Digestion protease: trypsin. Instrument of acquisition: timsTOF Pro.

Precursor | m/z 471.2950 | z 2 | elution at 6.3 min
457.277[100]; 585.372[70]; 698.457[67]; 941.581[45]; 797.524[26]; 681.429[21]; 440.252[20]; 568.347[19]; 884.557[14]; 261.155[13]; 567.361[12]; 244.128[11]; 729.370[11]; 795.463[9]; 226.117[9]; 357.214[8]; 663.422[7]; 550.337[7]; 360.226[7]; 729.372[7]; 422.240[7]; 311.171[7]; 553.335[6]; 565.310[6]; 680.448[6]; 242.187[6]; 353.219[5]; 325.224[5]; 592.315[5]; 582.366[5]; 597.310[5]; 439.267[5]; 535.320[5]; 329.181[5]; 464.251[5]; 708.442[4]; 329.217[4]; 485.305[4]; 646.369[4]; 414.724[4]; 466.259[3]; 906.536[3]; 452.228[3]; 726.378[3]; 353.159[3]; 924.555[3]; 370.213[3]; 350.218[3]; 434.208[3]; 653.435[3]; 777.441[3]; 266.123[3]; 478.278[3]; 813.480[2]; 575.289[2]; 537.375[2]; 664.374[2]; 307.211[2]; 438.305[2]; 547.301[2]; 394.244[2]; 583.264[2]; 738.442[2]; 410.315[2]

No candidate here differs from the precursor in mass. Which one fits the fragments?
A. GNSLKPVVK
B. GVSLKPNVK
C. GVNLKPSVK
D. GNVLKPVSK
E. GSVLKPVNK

Best fit: E
b and y ions matched to peaks: 2 for A, 10 for B, 2 for C, 3 for D and 13 for E.

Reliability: 99%
Labelled peaks:
mz,ion
226.117,b3-H2O
242.187,internal LK
244.128,b3
261.155,y2
311.171,internal PVN
325.224,internal KPV
329.217,a4
357.214,b4
360.226,y3
438.305,internal VLKP
439.267,y4-H2O
440.252,y4-NH3
457.277,y4
485.305,b5
568.347,y5-NH3
582.366,b6
585.372,y5
653.435,a7
663.422,b7-H2O
681.429,b7
698.457,y6
795.463,b8
797.524,y7
884.557,y8
941.581,prec
Probably co-isolated: LVHQSVMK/2 at m/z 471.27, with b3 350.218, y4 464.251, b4 478.278, b5 565.310, y5 592.315, b6 664.374, y6 729.372